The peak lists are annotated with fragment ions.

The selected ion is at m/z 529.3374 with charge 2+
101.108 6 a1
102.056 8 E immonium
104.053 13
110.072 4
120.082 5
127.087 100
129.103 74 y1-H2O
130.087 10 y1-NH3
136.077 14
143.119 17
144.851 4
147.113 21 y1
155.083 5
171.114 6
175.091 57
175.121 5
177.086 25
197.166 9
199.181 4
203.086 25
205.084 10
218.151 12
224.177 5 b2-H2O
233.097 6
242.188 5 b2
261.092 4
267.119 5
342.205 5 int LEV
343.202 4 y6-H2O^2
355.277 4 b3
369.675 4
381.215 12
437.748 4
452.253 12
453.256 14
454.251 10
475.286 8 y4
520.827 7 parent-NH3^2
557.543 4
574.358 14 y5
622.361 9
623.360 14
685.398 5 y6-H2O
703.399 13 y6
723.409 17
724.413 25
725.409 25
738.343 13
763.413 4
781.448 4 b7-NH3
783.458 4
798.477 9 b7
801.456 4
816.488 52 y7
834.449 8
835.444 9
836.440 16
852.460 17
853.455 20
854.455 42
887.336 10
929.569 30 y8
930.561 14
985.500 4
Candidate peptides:
1) KLLEVTNIK - 0.98
Chemical formula: C48H88N12O14
Monoisotopic mass: 1056.6543 Da
Backbone bonds with an ion: 7 of 8
From protein: Dissimilatory-type sulfite reductase subunit alpha (dsrA, A0A4P6I528)
Precursor neutral mass: 1056.660 Da
Stretches of unproven order: T6-N7

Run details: Experimental condition: material: cells; genotype: wild type; treatment: electron donor: ethanol; dose: 20 mM; medium: sulfate basal medium with cobalt and vitamin B12; time: mid-exponential phase. Protein digestion was performed with trypsin. Peptides were fragmented with HCD and the spectra were recorded on Orbitrap Exploris 480.